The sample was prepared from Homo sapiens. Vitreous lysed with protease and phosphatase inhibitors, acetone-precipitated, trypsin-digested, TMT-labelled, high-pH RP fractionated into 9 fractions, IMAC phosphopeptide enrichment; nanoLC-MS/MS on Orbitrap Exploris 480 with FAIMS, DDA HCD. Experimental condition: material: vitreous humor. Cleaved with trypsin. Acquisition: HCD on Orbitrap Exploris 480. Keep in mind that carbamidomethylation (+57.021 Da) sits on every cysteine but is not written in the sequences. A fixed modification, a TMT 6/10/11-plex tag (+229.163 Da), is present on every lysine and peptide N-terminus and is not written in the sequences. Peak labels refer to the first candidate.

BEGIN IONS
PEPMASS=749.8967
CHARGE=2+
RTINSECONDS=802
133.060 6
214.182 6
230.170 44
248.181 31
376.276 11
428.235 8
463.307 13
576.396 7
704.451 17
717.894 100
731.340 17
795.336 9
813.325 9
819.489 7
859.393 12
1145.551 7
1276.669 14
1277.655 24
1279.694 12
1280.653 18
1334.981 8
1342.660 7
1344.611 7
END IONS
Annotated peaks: 230.170 [cleaved tag] | 376.276 [y1] | 428.235 [b2-CH4SO] | 463.307 [y2] | 576.396 [y3] | 704.451 [y4] | 717.894 [p-CH4SO²⁺] | 731.340 [b5-CH4SO] | 795.336 [b5] | 819.489 [y5]
Top hit: M(+15.99)DSTDQISK
Probability correct: 99%
Modifications: oxidation on M1
Formula: C56[13C]8H109N13[15N]2O23S
Monoisotopic mass: 1497.7751 Da
Mass error: +2.5 ppm
Intensity explained: 59%
Bonds covered: 5 of 8
Protein match: Interphotoreceptor matrix proteoglycan 2 (IMPG2, Q9BZV3)
Observed mass: 1497.779 Da
Order taken from the database: M1-T4